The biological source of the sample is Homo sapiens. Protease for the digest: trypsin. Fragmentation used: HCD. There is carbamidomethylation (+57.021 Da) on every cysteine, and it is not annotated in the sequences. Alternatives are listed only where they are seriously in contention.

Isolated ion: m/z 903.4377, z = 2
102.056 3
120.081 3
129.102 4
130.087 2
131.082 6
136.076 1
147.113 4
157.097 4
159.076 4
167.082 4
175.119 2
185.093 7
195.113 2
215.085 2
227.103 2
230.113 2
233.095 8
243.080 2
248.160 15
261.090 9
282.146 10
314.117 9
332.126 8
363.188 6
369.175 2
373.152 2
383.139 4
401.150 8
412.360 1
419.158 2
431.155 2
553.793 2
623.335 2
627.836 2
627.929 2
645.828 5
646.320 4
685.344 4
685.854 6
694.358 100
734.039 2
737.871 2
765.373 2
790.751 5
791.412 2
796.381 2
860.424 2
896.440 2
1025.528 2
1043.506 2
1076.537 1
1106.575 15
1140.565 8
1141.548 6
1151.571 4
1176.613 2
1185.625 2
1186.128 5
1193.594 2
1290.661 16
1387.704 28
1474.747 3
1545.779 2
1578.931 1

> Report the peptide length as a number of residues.
17 residues in total.

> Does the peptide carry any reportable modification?
No, there is none to report.

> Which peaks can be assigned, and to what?
y1 +K 147.11, y2 +T 248.16, y3 +D 363.19, y5 +FL 623.34, y8 +SGE 896.44, y10 +PL 1106.58, y10++ 553.79, y11 +S 1193.59, y12 +P 1290.66, y12++ 645.83, y13 +P 1387.70, y13++ 694.36, y14 +S 1474.75, y14++ 737.87, y15 +A 1545.78, b2 +EM 261.09, b3 +A 332.13, b4 +S 419.16, y1-H2O 129.10, y1-NH3 130.09, y13-H2O++ 685.34, y13-NH3++ 685.85, b2-H2O 243.08, b3-H2O 314.12, b4-H2O 401.15, a1 102.06, a2 233.10, internal AS-CO 131.08, internal SP-CO 157.10, internal AS 159.08, internal SP-H2O 167.08, internal SP 185.09, internal PP 195.11, internal SPP 282.15, internal SPPS 369.18, immonium F 120.08

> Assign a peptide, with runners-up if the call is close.
EMASPPSPLSGEFLDTK (confident, 99%)

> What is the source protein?
Leukocyte immunoglobulin-like receptor subfamily B member 1 (LILRB1, Q8NHL6), residues 573 to 589; the same sequence is also encoded elsewhere (other genes: 1).

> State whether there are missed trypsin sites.
Missed sites: 0.